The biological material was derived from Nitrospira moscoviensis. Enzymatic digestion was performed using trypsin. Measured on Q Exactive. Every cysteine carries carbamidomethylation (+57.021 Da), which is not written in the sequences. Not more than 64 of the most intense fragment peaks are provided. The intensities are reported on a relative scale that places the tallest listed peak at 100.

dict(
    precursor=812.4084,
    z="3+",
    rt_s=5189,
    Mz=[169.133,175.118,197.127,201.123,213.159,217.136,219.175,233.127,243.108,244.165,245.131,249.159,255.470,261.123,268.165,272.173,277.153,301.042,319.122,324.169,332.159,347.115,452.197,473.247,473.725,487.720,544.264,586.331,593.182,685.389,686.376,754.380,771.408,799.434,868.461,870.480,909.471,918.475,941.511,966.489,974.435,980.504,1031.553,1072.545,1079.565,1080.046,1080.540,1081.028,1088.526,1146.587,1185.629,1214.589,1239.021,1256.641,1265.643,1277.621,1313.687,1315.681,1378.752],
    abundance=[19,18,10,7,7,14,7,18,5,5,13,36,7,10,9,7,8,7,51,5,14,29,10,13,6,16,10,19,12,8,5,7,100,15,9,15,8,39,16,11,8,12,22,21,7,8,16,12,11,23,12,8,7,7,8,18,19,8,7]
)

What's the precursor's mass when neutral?
2434.203 Da, i.e. (m/z − 1.00728) × 3.

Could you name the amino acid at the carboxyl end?
It is arginine (R).

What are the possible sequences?
YLPYAFTEHGAIMAANVLNSPR - confident

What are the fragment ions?
175.118 y1+, 249.159 a2+, 272.173 y2+, 277.153 b2+, 332.159 internal-PYA, 473.247 y4+, 586.331 y5+, 685.389 y6+, 799.434 y7+, 870.480 y8+, 941.511 y9+, 1072.545 y10+, 1080.046 y20++, 1080.540 y20++ isotope, 1185.629 y11+, 1313.687 y13+

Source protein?
KilA-N, DNA-binding domain protein (NITMOv2_1501, A0A0K2GBH4), residues 87 to 108.

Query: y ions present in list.
y1, y2, y4, y5, y6, y7, y8, y9, y10, y11, y13 and y20.

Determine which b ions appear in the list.
b2.

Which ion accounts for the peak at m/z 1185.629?
Ion: y11+. m/z: 1185.629. Corresponds to the last 11 residues (IMAANVLNSPR), charge 1+.